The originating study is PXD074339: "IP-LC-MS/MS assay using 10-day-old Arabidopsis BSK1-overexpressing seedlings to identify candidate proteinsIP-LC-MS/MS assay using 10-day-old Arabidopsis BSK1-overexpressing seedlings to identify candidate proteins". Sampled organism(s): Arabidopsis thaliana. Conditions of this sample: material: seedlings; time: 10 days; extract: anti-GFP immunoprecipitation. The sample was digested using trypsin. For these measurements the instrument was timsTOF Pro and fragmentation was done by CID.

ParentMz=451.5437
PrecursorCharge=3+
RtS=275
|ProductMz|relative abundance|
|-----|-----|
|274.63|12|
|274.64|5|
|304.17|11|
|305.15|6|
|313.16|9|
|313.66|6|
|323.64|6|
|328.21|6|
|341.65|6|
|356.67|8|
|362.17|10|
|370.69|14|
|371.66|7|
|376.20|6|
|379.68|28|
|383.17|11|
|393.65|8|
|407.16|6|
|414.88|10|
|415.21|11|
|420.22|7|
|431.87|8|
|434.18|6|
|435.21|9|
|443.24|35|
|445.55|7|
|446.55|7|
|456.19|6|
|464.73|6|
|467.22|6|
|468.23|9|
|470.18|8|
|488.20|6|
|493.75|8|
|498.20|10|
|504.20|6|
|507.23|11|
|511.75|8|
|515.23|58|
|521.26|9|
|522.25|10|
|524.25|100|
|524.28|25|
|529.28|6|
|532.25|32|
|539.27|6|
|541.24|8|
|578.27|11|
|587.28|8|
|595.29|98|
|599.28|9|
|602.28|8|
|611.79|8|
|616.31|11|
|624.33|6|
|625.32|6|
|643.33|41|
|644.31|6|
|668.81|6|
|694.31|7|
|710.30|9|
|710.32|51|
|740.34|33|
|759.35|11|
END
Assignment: NREDKDAGYER
P(correct): 99%
Formula: C54H85N19O22
Monoisotopic mass: 1351.6117 Da
Cleavages seen: 6 of 10
Observed mass: 1351.609 Da
Marked peaks: {"y2": 304.17, "b5-H2O^2": 313.16, "b6^2": 379.68, "b3-NH3": 383.17, "int. DAGY": 407.16, "precursor-H2O^3": 445.55, "y3": 467.22, "b4-NH3": 498.20, "y4-NH3": 507.23, "b4": 515.23, "y4": 524.25, "y5-NH3": 578.27, "y5": 595.29, "b5-H2O": 625.32, "b5": 643.33, "y6": 710.30, "b6-H2O": 740.34}